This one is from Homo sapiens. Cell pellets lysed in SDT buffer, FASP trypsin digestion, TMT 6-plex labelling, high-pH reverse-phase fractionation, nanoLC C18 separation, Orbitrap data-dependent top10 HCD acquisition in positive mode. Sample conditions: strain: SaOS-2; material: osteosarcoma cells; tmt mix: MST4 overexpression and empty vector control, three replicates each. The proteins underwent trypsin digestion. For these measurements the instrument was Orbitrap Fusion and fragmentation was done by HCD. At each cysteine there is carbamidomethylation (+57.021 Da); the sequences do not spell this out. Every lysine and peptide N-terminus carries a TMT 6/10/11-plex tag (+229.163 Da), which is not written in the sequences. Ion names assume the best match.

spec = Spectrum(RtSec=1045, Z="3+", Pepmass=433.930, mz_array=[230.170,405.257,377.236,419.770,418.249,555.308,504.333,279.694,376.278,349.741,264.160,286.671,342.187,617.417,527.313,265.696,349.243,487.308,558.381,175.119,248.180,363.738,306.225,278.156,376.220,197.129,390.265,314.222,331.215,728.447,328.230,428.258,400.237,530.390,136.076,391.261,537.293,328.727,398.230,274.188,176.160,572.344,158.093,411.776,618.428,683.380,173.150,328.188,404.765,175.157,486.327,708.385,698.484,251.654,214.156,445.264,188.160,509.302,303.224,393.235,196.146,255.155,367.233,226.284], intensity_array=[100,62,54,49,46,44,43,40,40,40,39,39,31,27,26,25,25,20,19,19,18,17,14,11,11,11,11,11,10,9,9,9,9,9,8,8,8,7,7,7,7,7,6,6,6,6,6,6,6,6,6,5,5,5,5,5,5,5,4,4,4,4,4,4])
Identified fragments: 376.278 is y1 +K, 504.333 is y2 +Q, 617.417 is y3 +L, 331.215 is b1 +T, 418.249 is b2 +S, 555.308 is b3 +H, 278.156 is b3^2+, 342.187 is b4^2+ +Q, 487.308 is y2-NH3, 728.447 is y4-NH3, 400.237 is b2-H2O, 537.293 is b3-H2O, 303.224 is a1, 527.313 is a3, 428.258 is precursor-NH3^3+, 230.170 is tag ion
Best match: TSHQLQK
P(correct): 0.99
Elemental formula: C51[13C]8H100N14[15N]2O16
Calculated monoisotopic mass: 1298.7712 Da
Backbone bonds with an ion: 6 of 6
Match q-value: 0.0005
Organism: Homo sapiens
Neutral mass: 1298.768 Da
Stretches of unproven order: none